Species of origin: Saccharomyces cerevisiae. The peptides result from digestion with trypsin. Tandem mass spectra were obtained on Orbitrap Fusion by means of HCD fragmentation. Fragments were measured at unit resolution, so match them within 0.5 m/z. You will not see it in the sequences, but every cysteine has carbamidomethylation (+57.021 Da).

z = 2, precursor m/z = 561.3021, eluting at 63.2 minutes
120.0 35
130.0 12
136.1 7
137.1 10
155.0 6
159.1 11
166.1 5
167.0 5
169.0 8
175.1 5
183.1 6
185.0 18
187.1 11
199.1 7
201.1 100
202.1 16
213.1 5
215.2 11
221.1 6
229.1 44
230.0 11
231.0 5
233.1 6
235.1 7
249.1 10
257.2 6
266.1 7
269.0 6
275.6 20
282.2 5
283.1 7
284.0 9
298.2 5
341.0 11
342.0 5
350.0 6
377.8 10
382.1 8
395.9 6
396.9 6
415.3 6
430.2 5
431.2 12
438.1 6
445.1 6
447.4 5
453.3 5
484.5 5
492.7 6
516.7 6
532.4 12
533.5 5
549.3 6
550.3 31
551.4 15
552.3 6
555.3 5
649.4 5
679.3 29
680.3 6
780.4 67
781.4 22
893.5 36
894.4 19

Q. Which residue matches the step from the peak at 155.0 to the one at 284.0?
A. Measured gap 129.0 versus residue mass 129.0: a match to glutamate (E).

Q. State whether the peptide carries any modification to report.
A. Yes. Modification entry: a heavy SILAC label on K9.

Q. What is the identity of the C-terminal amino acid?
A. That is lysine (K).

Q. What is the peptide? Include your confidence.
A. DLITFTFEK(+8.01) - 99%

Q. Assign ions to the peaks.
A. F immonium at 120.0, y1-H2O at 137.1, y1 at 155.0, a2 at 201.1, b2 at 229.1, y2-H2O at 266.1, y2 at 284.0, a4 at 415.3, y3 at 431.2, y4 at 532.4, y4 isotope at 533.5, y5 at 679.3, y5 isotope at 680.3, y6 at 780.4, y6 isotope at 781.4, y7 at 893.5, y7 isotope at 894.4